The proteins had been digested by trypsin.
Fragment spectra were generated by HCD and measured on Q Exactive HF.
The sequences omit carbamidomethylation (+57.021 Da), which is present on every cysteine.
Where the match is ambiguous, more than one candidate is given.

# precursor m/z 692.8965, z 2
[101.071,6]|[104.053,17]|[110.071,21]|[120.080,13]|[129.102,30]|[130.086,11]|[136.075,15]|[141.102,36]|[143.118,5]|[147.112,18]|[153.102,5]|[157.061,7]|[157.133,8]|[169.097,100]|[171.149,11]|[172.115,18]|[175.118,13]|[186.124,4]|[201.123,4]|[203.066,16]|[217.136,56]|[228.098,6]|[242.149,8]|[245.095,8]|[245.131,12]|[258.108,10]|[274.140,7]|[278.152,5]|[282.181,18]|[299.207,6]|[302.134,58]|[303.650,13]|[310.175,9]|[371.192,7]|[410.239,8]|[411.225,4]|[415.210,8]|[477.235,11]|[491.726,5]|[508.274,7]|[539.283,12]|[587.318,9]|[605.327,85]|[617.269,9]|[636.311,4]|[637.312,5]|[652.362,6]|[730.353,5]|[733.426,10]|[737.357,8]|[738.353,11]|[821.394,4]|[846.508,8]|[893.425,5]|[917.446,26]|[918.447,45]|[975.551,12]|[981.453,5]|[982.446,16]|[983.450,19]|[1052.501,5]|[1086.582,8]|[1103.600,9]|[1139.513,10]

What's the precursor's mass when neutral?
That works out to 1383.778 Da: (m/z − 1.00728) × 2.

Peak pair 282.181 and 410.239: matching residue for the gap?
Gap: 128.058 | Match: glutamine (Q) | Residue mass: 128.059

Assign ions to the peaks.
y1 at 147.112 | y2 at 310.175 | y3 at 411.225 | y4 at 508.274 | y5 at 605.327 | y6 at 733.426 | y7 at 846.508 | y8 at 975.551 | y9 at 1103.600 | b2 at 169.097 | b3 at 282.181 | b4 at 410.239 | b5 at 539.283 | b6 at 652.362 | y1-H2O at 129.102 | y1-NH3 at 130.086 | y5-H2O at 587.318 | y9-NH3 at 1086.582 | a2 at 141.102 | int IQE at 371.192 | Q immonium at 101.071 | Y immonium at 136.075

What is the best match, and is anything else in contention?
  PAIQELKPPTYK: high

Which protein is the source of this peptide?
Small ribosomal subunit protein mS22 (MRPS22, P82650, Homo sapiens), residues 93 to 104.

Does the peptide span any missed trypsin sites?
There are none.